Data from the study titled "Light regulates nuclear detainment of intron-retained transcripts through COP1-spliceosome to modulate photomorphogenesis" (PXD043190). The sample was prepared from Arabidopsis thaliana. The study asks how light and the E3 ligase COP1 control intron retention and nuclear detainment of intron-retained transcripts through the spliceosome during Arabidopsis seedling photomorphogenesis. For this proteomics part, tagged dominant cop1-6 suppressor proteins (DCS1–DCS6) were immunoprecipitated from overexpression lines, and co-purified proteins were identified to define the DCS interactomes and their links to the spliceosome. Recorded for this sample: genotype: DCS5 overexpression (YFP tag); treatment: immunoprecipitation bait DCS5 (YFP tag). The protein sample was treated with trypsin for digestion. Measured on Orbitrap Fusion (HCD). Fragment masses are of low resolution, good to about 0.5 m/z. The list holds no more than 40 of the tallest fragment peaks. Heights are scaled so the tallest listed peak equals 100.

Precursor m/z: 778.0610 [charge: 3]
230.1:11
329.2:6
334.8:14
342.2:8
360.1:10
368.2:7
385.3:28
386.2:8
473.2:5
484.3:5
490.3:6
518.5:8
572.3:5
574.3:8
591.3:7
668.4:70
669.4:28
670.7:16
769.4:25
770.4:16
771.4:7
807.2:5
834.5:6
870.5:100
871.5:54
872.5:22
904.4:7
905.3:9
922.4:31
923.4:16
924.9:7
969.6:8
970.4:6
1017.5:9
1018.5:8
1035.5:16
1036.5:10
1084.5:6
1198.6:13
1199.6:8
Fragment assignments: 385.3 = y3 | 484.3 = y4 | 668.4 = y6 | 334.8 = y6^2+ | 769.4 = y7 | 870.5 = y8 | 969.6 = y9 | 1198.6 = y11 | 230.1 = b2 | 490.3 = b4 | 591.3 = b5 | 807.2 = b7 | 922.4 = b8 | 1035.5 = b9 | 518.5 = b9^2+ | 924.9 = b17^2+ | 368.2 = y3-17 | 360.1 = b3-17 | 473.2 = b4-17 | 574.3 = b5-17 | 904.4 = b8-18 | 905.3 = b8-17 | 1017.5 = b9-18 | 386.2 = y3 iso1 | 669.4 = y6 iso1 | 923.4 = b8 iso1 | 970.4 = y9 iso1 | 1036.5 = b9 iso1 | 1199.6 = y11 iso1
Top candidate: QTM(+15.99)LTTDDLVDNVTTPSVPIR - 0.99
Chemical formula: C98H166N26O37S; Calculated mass: 2331.1628 Da; Precursor mass error: -0.7 ppm; Share of listed intensity explained: 76%; Cleavages seen: 13 of 20; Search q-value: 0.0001; Residues whose order the peaks leave open: Q1-T2, M3-L4, T6-D7, D11-N12, P16-S17, P19-R21